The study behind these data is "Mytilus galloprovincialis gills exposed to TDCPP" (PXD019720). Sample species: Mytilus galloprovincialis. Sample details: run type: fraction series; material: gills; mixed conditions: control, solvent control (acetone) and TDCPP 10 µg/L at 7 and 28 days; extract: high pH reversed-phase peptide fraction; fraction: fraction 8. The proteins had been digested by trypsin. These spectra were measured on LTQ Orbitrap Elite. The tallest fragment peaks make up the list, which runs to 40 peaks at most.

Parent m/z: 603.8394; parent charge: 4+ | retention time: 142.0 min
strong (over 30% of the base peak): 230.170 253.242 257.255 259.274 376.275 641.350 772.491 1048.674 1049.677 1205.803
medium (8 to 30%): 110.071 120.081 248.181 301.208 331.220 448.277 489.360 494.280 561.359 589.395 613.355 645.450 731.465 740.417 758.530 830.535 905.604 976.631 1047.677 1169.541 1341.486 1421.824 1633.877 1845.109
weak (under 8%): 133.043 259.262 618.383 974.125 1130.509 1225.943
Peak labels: 120.08: imm F, 133.04: imm C(cam), 230.17: cleaved tag, 331.22: b1, 376.28: y1, 489.36: y2, 494.28: b2, 613.36: a3, 641.35: b3, 740.42: b4, 772.49: y4
Candidates:
1. [TMT6plex]-TYFVC[Carbamidomethyl]NDPGK[TMT6plex]PWIK[TMT6plex] (firm, 99%)
Elemental formula: C105[13C]12H177N22[15N]3O27S
Error: +0.2 ppm
Intensity explained: 30%
Cleavages seen: 7 of 13
Protein's organism: Mytilus galloprovincialis
Observed mass: 2411.328 Da